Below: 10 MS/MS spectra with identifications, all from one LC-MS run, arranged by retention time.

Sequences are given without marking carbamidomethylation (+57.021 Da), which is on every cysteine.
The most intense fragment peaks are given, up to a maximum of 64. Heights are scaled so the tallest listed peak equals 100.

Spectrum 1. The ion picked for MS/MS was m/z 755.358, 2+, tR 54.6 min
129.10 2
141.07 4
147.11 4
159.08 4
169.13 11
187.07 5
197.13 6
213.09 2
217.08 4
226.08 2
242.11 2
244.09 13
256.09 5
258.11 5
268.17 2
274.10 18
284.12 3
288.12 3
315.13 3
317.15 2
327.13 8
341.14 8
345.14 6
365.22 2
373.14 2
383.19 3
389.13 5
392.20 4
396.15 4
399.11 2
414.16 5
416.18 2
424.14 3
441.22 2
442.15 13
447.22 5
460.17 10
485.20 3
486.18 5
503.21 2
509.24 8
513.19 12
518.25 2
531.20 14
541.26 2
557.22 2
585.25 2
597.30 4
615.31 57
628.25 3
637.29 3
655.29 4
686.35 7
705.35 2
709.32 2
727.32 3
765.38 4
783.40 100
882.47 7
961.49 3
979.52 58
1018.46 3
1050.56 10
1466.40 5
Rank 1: ADTGDAPVPAPAGDQK
Conf.: fairly confident
Molecular formula: C63H100N18O25
Protein's organism: Rattus norvegicus
Assigned peaks: 147.11 -> y1, 447.22 -> y4, 518.25 -> y5, 615.31 -> y6, 686.35 -> y7, 783.40 -> y8, 392.20 -> y8++, 882.47 -> y9, 979.52 -> y10, 1050.56 -> y11, 187.07 -> b2, 288.12 -> b3, 345.14 -> b4, 460.17 -> b5, 531.20 -> b6, 628.25 -> b7, 727.32 -> b8, 129.10 -> y1-H2O, 597.30 -> y6-H2O, 765.38 -> y8-H2O, 383.19 -> y8-H2O++, 327.13 -> b4-H2O, 442.15 -> b5-H2O, 513.19 -> b6-H2O, 709.32 -> b8-H2O, 159.08 -> a2, 317.15 -> a4, 503.21 -> a6, 169.13 -> int. PV-CO, 197.13 -> int. PV, 217.08 -> int. DT, 244.09 -> int. DQ, 256.09 -> int. DTG-H2O, 268.17 -> int. APV, 274.10 -> int. DTG, 284.12 -> int. DAP, 341.14 -> int. GDAP, 365.22 -> int. APVP, 389.13 -> int. DTGD, 509.24 -> int. PAPAGD

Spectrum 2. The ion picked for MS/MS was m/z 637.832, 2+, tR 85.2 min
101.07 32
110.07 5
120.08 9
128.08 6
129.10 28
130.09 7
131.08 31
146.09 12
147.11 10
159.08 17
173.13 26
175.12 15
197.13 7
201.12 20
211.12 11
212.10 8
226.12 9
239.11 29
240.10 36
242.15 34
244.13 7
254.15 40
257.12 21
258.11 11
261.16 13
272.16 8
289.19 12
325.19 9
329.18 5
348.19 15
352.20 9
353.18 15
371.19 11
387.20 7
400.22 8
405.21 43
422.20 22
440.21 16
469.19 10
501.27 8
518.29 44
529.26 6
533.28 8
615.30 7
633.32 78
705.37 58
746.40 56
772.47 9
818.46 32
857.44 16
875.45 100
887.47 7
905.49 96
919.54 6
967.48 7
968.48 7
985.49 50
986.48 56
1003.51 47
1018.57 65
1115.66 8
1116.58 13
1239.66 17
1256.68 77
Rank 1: ASLQELDLGSNK
Conf.: confident
Molecular formula: C53H91N15O21
Protein's organism: Rattus norvegicus
Assigned peaks: 147.11 -> y1, 261.16 -> y2, 348.19 -> y3, 405.21 -> y4, 518.29 -> y5, 633.32 -> y6, 746.40 -> y7, 875.45 -> y8, 1003.51 -> y9, 1116.58 -> y10, 159.08 -> b2, 272.16 -> b3, 400.22 -> b4, 529.26 -> b5, 129.10 -> y1-H2O, 130.09 -> y1-NH3, 244.13 -> y2-NH3, 387.20 -> y4-H2O, 501.27 -> y5-NH3, 615.30 -> y6-H2O, 857.44 -> y8-H2O, 985.49 -> y9-H2O, 986.48 -> y9-NH3, 254.15 -> b3-H2O, 131.08 -> a2, 173.13 -> int. SL-CO, 201.12 -> int. SL, 240.10 -> int. QE-H2O, 242.15 -> int. LQ, 258.11 -> int. QE, 329.18 -> int. SLQ, 353.18 -> int. LQE-H2O, 371.19 -> int. LQE, 101.07 -> imm(Q)
Probable second peptide in the scan: QQISLATQMVR, charge 2, m/z 637.85; its peaks: 175.12 -> y1, 257.12 -> b2, 533.28 -> y4, 705.37 -> y6, 818.46 -> y7, 905.49 -> y8, 1018.57 -> y9

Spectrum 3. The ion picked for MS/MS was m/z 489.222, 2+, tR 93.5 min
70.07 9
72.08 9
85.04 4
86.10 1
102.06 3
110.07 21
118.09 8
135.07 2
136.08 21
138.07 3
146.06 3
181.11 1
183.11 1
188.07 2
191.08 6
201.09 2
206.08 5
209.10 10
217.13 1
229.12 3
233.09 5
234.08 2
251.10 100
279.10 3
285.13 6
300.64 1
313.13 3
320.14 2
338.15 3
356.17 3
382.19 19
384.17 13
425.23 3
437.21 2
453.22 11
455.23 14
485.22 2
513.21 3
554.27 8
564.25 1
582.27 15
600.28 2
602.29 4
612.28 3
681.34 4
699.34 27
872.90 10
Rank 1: DYPFHAEV
Conf.: confident
Molecular formula: C46H60N10O14
Assigned peaks: 118.09 -> y1, 455.23 -> y4, 602.29 -> y5, 699.34 -> y6, 279.10 -> b2, 229.12 -> y2-H2O, 437.21 -> y4-H2O, 681.34 -> y6-H2O, 251.10 -> a2, 181.11 -> int. HA-CO, 201.09 -> int. AE, 209.10 -> int. HA, 285.13 -> int. FH, 320.14 -> int. HAE-H2O, 338.15 -> int. HAE, 356.17 -> int. FHA, 382.19 -> int. PFH, 453.22 -> int. PFHA, 485.22 -> int. FHAE, 582.27 -> int. PFHAE, 70.07 -> imm(P), 72.08 -> imm(V), 102.06 -> imm(E), 110.07 -> imm(H), 136.08 -> imm(Y)

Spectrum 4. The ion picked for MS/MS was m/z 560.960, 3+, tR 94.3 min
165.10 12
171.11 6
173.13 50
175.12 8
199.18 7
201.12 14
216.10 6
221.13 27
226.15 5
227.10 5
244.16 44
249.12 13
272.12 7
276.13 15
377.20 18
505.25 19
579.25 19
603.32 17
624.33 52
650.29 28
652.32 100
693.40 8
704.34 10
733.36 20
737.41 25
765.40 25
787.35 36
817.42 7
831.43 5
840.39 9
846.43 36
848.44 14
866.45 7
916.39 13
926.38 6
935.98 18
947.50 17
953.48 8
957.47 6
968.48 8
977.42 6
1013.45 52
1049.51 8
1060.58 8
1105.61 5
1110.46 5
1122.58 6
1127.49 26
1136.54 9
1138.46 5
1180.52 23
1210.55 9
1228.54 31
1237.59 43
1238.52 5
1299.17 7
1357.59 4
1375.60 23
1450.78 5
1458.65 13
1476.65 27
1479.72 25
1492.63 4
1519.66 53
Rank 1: TVTSTMLGVFREDPK
Conf.: fairly confident
Molecular formula: C73H121N19O24S
Protein's organism: Rattus norvegicus
Assigned peaks: 244.16 -> y2, 947.50 -> y8, 1060.58 -> y9, 201.12 -> b2, 226.15 -> y2-H2O, 173.13 -> a2
Probable second peptide in the scan: SRGFGFITFTNPEHASDAMR, charge 4, m/z 561.02; its peaks: 175.12 -> y1, 377.20 -> y3, 505.25 -> b5, 579.25 -> y5, 650.29 -> y6, 652.32 -> b6, 765.40 -> b7, 787.35 -> y7, 866.45 -> b8, 916.39 -> y8, 1013.45 -> y9, 1127.49 -> y10, 1228.54 -> y11, 1375.60 -> y12, 1476.65 -> y13

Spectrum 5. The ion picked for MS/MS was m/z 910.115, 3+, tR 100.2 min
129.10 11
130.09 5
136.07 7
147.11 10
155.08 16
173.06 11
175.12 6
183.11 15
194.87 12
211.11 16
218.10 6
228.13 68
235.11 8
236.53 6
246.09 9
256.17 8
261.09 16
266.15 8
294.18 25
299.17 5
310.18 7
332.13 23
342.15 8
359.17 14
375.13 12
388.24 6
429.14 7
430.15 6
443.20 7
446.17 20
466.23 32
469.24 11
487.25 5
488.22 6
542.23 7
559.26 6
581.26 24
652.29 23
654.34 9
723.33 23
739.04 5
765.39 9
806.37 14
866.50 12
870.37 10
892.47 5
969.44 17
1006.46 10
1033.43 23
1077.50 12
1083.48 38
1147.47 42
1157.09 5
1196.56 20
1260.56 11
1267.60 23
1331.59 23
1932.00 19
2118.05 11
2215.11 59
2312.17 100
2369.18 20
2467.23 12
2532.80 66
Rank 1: DFPGPPGEGSVPGPGVVSYTTVQDGRR
Conf.: fairly confident
Molecular formula: C119H182N34O40
Protein's organism: Rattus norvegicus
Assigned peaks: 175.12 -> y1, 388.24 -> y3, 1932.00 -> y19, 2118.05 -> y21, 2215.11 -> y22, 2312.17 -> y23, 2369.18 -> y24, 342.15 -> b3-H2O, 235.11 -> a2, 256.17 -> int. GVV, 136.07 -> imm(Y)
Probable second peptide in the scan: LNMEAINYM(+15.99)AADGDFK, charge 2, m/z 909.91; its peaks: 147.11 -> y1, 228.13 -> b2, 294.18 -> y2, 359.17 -> b3, 466.23 -> y4, 488.22 -> b4, 559.26 -> b5, 581.26 -> y5, 652.29 -> y6, 723.33 -> y7, 870.37 -> y8, 1033.43 -> y9, 1147.47 -> y10, 1260.56 -> y11, 1331.59 -> y12

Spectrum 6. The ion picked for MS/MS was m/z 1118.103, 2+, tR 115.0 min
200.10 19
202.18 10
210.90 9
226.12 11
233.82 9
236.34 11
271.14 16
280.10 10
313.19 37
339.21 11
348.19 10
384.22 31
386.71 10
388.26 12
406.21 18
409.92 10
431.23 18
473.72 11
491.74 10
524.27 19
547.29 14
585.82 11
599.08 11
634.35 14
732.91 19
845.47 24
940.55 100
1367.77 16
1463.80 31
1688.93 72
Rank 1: LAQAYPAGPPTLDPINDLQLK
Conf.: fairly confident
Molecular formula: C102H163N25O31
Assigned peaks: 388.26 -> y3, 940.55 -> y8, 1463.80 -> y13, 1688.93 -> y16, 313.19 -> b3, 384.22 -> b4, 547.29 -> b5, 200.10 -> int. AQ, 226.12 -> int. PAG, 271.14 -> int. AQA, 524.27 -> int. PPTLD

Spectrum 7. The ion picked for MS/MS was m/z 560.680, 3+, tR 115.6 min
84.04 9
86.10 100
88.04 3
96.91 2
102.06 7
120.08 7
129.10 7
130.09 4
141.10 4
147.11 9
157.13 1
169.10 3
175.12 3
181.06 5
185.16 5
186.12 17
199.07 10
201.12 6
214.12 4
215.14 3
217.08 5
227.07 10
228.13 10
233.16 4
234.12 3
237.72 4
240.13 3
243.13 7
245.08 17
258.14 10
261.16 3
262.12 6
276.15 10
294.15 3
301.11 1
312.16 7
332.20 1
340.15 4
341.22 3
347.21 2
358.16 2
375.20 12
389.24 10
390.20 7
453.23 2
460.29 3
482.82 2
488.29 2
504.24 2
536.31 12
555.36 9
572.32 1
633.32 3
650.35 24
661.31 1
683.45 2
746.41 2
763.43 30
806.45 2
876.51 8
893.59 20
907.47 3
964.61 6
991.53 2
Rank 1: NVLEFLAPLKPVAIR
Conf.: fairly confident
Molecular formula: C80H134N20O19
Assigned peaks: 175.12 -> y1, 555.36 -> y5, 683.45 -> y6, 893.59 -> y8, 964.61 -> y9, 482.82 -> y9++, 214.12 -> b2, 186.12 -> a2, 332.20 -> int. FLA, 390.20 -> int. LEF, 84.04 -> imm(E-H2O), 86.10 -> imm(L/I), 102.06 -> imm(E), 120.08 -> imm(F)
Probable second peptide in the scan: EDILNFLEK, charge 2, m/z 560.80; its peaks: 147.11 -> y1, 245.08 -> b2, 276.15 -> y2, 358.16 -> b3, 389.24 -> y3, 536.31 -> y4, 650.35 -> y5, 763.43 -> y6, 876.51 -> y7

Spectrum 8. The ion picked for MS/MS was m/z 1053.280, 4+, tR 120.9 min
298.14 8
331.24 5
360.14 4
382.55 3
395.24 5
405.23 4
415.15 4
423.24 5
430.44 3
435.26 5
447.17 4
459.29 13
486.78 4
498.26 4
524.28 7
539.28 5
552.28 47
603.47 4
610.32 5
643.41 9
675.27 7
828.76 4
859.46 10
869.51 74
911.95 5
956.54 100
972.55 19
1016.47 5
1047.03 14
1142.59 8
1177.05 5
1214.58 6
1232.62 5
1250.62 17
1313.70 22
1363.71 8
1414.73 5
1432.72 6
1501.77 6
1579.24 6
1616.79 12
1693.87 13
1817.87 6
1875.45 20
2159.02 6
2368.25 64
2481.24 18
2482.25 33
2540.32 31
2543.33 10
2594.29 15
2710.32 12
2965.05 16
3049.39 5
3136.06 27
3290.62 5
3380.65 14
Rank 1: LTAHEPPLLYDLSKDPGENYNLLDSTEEVSPEALQALK
Conf.: fairly confident
Molecular formula: C187H293N45O65
Protein's organism: Rattus norvegicus
Assigned peaks: 331.24 -> y3, 459.29 -> y4, 643.41 -> y6, 869.51 -> y8, 435.26 -> y8++, 956.54 -> y9, 1313.70 -> y12, 1414.73 -> y13, 1501.77 -> y14, 1616.79 -> y15, 423.24 -> b4, 552.28 -> b5, 859.46 -> b8, 972.55 -> b9, 486.78 -> b9++, 1250.62 -> b11, 1363.71 -> b12, 1693.87 -> b15, 2481.24 -> b22, 2594.29 -> b23, 405.23 -> b4-H2O, 1232.62 -> b11-H2O, 1432.72 -> b13-H2O, 395.24 -> a4, 524.28 -> a5, 298.14 -> int. PEA, 360.14 -> int. TEE, 447.17 -> int. STEE, 539.28 -> int. PEALQ, 675.27 -> int. PGENYN, 2482.25 -> b22 iso1

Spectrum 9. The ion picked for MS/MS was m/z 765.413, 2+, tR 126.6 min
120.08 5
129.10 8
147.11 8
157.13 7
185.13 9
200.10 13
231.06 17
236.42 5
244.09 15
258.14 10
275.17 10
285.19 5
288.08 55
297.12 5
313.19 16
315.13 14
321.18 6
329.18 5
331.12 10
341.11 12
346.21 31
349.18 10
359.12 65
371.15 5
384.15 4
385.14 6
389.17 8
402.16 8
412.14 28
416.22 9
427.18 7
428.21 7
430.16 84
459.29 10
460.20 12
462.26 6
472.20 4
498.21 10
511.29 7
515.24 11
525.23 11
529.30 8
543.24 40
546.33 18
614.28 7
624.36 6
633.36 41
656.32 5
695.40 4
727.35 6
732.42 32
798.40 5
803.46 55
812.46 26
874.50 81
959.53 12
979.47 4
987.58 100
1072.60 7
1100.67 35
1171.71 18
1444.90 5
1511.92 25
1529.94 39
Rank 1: DDGAAILAAVSSIAQK
Conf.: confident
Molecular formula: C65H112N18O24
Protein's organism: Rattus norvegicus
Assigned peaks: 147.11 -> y1, 275.17 -> y2, 346.21 -> y3, 459.29 -> y4, 546.33 -> y5, 633.36 -> y6, 732.42 -> y7, 803.46 -> y8, 874.50 -> y9, 987.58 -> y10, 1100.67 -> y11, 1171.71 -> y12, 231.06 -> b2, 288.08 -> b3, 359.12 -> b4, 430.16 -> b5, 543.24 -> b6, 656.32 -> b7, 798.40 -> b9, 129.10 -> y1-H2O, 258.14 -> y2-NH3, 329.18 -> y3-NH3, 529.30 -> y5-NH3, 341.11 -> b4-H2O, 412.14 -> b5-H2O, 525.23 -> b6-H2O, 331.12 -> a4, 402.16 -> a5, 515.24 -> a6, 157.13 -> int. AI-CO, 185.13 -> int. AI, 200.10 -> int. AQ, 244.09 -> int. DGA, 313.19 -> int. IAQ, 315.13 -> int. DGAA

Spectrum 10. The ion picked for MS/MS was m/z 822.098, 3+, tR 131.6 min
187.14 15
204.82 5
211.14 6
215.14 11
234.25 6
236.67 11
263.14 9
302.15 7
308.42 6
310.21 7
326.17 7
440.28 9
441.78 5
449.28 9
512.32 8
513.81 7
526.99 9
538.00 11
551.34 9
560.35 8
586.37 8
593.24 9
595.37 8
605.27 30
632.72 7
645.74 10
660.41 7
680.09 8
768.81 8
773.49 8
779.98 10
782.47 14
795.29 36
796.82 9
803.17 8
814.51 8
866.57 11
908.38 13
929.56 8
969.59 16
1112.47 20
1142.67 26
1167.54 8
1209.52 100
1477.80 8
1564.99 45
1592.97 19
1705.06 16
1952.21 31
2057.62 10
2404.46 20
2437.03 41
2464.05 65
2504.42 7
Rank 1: TLSLKPLLFEIPGFLSDEECR
Conf.: fairly confident
Molecular formula: C112H178N26O34S
Protein's organism: Rattus norvegicus
Assigned peaks: 593.24 -> y4, 795.29 -> y6, 908.38 -> y7, 1112.47 -> y9, 1209.52 -> y10, 605.27 -> y10++, 215.14 -> b2, 866.57 -> b8, 1142.67 -> b10, 187.14 -> a2, 302.15 -> int. PGF

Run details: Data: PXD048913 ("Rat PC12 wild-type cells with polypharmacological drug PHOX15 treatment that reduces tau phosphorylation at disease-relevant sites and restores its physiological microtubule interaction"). This one is from Rattus norvegicus. NGF-differentiated PC12 cells were lysed in 8 M urea, reduced, alkylated and digested with trypsin/Lys-C; phosphopeptides were enriched with TiO2. Nano-LC on a PepMap C18 column, 180 min gradient, Q Exactive, label-free quantification. Protease used: trypsin. The instrument used was Q Exactive.